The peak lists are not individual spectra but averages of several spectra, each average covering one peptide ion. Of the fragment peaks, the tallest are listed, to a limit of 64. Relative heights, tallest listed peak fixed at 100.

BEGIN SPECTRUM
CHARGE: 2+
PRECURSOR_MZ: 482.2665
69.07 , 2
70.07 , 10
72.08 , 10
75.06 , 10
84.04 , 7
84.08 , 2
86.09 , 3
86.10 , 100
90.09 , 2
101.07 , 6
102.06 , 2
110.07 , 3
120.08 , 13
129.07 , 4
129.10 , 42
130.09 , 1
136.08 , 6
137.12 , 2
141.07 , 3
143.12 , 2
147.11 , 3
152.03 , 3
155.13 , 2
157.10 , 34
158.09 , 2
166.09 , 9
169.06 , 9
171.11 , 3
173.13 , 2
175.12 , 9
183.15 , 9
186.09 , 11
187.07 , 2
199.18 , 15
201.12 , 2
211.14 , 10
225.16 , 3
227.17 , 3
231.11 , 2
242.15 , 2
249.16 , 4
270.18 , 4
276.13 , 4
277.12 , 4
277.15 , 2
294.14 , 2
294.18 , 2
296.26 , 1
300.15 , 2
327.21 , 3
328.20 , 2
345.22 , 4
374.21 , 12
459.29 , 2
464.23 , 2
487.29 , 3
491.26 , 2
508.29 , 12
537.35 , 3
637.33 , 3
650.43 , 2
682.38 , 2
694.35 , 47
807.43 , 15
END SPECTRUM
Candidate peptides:
* RLGEDVFK [0.99]
Modifications: none
Molecular formula: C43H70N12O13
Calculated monoisotopic mass: 962.5185 Da
Bond coverage: 6 of 7
Order not shown by the fragments: D5-V6
Interpreted peaks:
- imm(V), 72.08
- imm(E-H2O), 84.04
- imm(K-NH3), 84.08
- imm(L/I), 86.10
- imm(E), 102.06
- imm(F), 120.08
- y1-H2O, 129.10
- y1-NH3, 130.09
- LG-CO internal, 143.12
- y1, 147.11
- GE-H2O internal, 169.06
- LG internal, 171.11
- GE internal, 187.07
- y2-NH3, 277.15
- y2, 294.18
- LGE internal, 300.15
- b3, 327.21
- y4-NH3, 491.26
- y4, 508.29
- y5, 637.33
- y6, 694.35
- y7, 807.43

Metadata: Biological source: Mus musculus. Fragmentation: HCD.